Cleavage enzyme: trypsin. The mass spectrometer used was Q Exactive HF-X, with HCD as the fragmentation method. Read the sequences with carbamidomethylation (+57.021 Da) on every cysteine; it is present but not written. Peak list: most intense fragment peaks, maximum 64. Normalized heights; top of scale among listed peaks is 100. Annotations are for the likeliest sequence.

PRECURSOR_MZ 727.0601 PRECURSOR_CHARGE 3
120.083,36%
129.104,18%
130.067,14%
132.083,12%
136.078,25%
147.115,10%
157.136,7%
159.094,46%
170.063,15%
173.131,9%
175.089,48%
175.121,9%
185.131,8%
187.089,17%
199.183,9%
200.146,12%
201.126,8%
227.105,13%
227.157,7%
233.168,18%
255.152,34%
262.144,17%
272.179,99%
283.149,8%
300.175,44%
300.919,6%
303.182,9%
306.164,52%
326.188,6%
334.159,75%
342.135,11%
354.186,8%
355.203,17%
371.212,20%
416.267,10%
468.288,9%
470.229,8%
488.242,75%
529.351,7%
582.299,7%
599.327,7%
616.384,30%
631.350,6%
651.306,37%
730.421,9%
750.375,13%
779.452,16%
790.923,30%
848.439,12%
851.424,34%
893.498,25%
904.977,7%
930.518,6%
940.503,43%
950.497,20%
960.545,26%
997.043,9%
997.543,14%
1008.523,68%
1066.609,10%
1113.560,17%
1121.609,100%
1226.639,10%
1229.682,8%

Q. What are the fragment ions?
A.
272.179 → a_2
488.242 → y_4
1008.523 → b_17-NH3^2+
159.094 → immonium W
300.175 → b_2
940.503 → y_16^2+
651.306 → y_5
851.424 → y_7
790.923 → y_13^2+
136.078 → immonium Y
950.497 → y_8
371.212 → b_3
129.104 → y_1-H2O
1113.560 → y_9
355.203 → internal PEK
187.089 → y_3-H2O^2+
262.144 → y_2
997.543 → y_17^2+ M+1
750.375 → y_6
227.105 → internal PE
848.439 → y_14^2+
342.135 → internal DPE
147.115 → y_1
1226.639 → y_10
1066.609 → b_9
730.421 → internal PEKLYV
173.131 → internal VT-CO
997.043 → y_17^2+
468.288 → internal PEKL
185.131 → internal LA
470.229 → y_4-H2O
1229.682 → b_10
201.126 → internal VT
157.136 → internal LA-CO
599.327 → b_5
904.977 → y_15^2+
631.350 → internal PEKLY

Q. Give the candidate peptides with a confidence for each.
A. WLALDPEKLYVTVYPEDK (0.99)
Looks chimeric with: FWLDNYSLLQR (2+), giving y_1 175.121, y_2 303.182, b_2 334.159, y_3 416.267, y_4 529.351, y_5 616.384, y_6 779.452, y_7 893.498, y_9 1121.609